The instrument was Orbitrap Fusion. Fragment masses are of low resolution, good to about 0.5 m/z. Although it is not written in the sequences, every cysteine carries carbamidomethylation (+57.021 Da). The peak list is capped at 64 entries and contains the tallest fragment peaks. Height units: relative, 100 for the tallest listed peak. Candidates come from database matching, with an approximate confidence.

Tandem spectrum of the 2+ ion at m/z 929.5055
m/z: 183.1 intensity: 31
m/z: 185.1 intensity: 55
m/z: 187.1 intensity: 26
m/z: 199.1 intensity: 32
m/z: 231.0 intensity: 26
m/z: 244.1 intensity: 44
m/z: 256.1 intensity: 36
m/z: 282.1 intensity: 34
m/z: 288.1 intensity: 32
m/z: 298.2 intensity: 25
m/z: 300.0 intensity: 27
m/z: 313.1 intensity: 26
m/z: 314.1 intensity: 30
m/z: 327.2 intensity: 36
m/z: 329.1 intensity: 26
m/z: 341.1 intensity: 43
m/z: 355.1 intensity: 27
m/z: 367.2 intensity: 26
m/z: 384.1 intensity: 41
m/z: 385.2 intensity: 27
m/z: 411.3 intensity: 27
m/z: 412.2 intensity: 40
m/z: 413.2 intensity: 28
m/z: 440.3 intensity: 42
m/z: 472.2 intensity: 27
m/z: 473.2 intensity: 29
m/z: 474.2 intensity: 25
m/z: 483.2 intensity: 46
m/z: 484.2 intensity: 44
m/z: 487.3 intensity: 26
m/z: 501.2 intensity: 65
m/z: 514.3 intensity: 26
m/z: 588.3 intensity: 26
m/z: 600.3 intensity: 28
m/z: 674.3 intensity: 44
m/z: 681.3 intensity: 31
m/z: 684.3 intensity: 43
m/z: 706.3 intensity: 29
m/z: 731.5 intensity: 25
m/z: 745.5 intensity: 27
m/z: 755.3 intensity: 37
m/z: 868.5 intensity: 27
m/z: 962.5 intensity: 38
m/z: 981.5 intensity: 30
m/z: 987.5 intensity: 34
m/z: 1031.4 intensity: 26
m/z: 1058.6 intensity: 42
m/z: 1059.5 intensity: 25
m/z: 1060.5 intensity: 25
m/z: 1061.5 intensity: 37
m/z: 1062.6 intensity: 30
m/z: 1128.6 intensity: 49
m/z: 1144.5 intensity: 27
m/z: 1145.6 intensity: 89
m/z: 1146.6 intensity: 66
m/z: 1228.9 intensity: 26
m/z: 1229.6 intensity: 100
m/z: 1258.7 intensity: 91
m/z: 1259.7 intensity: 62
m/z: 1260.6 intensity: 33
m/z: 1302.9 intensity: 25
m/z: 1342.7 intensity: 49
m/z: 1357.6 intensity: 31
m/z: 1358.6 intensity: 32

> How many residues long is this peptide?
19 amino acid residues.

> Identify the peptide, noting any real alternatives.
DGVSAAVISAELASFLATK[+8.0142] [99%]

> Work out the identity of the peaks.
ion	m/z
a(3)	244.1
y(2)	256.1
y(3)	327.2
b(4)-H2O	341.1
y(4)	440.3
a(6)	473.2
b(6)-H2O	483.2
b(6)	501.2
b(7)	600.3
y(6)	674.3
y(7)	745.5
y(9)	987.5
y(10)	1058.6
y(10) M+1	1059.5
y(11)	1145.6
y(11) M+1	1146.6
y(12)	1258.7
y(12) M+1	1259.7
y(13)	1357.6
y(13) M+1	1358.6

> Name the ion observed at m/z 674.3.
For m/z 674.3, the assignment is y(6): the last 6 residues (SFLATK), charge 1+.

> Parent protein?
Phosphopentomutase (PGM2, Q96G03), residues 439 to 457.

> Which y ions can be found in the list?
y2, y3, y4, y6, y7, y9, y10, y11, y12 and y13.

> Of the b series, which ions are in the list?
b6 and b7.